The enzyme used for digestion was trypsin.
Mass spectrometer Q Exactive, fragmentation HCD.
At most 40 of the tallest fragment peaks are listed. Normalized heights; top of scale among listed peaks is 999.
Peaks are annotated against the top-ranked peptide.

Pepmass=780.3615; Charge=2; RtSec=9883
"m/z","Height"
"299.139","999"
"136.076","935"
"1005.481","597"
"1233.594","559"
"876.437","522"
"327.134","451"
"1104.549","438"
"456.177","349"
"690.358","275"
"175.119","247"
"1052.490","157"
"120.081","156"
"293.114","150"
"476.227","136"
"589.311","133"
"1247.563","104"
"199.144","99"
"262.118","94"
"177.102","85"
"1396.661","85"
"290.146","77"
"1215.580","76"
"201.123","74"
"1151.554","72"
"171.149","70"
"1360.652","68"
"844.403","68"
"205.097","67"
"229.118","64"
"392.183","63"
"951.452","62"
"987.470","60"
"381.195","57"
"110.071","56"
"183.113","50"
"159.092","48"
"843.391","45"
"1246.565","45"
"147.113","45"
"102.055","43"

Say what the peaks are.
y1	175.119
y2	290.146
y3	476.227
y4	589.311
y5	690.358
y6	876.437
y8	1104.549
y9	1233.594
y10	1396.661
b2	327.134
b3	456.177
y9-H2O	1215.580
a2	299.139
int. ID-CO	201.123
int. ID	229.118
int. YE	293.114
Imm-E	102.055
Imm-Y	136.076
Imm-W	159.092

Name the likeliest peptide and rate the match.
* YYEIDWTLWDR (0.99)